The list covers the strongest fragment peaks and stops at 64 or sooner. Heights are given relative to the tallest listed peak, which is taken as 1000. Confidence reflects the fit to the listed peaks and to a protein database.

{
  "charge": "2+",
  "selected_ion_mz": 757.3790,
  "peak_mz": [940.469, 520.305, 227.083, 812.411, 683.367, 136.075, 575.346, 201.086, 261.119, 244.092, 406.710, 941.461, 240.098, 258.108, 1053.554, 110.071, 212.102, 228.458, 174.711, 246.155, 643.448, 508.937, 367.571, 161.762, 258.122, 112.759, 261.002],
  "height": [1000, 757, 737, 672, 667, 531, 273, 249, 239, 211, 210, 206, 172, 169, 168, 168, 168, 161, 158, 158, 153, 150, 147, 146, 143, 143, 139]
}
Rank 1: [TMTpro]-SQYEQLAEQN, almost certain, 99%
PTMs: a TMTpro tag on the N-terminus; Formula: C58[13C]7H101N15[15N]2O24; Calculated monoisotopic mass: 1512.7381 Da; Explained intensity: 60%; Taxon: Homo sapiens; Neutral mass: 1512.743 Da; Termini: one end was not made by the enzyme
Matched peaks: 261.119 is y2 | 520.305 is b2 | 683.367 is b3 | 812.411 is b4 | 940.469 is b5 | 1053.554 is b6 | 244.092 is y2-NH3 | 201.086 is internal AE | 240.098 is internal EQ-H2O | 258.108 is internal EQ | 136.075 is imm Y

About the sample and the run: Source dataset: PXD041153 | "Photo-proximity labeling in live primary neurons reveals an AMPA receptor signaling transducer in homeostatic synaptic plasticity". Sample origin: Rattus norvegicus. Photo-proximity labeling with antibody-conjugated flavin photocatalysts was used in live primary rat neurons to biotinylate and recover proteins near the GluA1 subunit of AMPA receptors. Enriched proteins were quantified by TMT multiplexed proteomics to find interactors, leading to a calcium sensor involved in homeostatic plasticity. The sample: material: primary neurons. The protein sample was treated with trypsin for digestion. The mass spectrometer was Orbitrap Exploris 480. Fragment m/z values are singly charged equivalents where a charge could be assigned, and as recorded otherwise.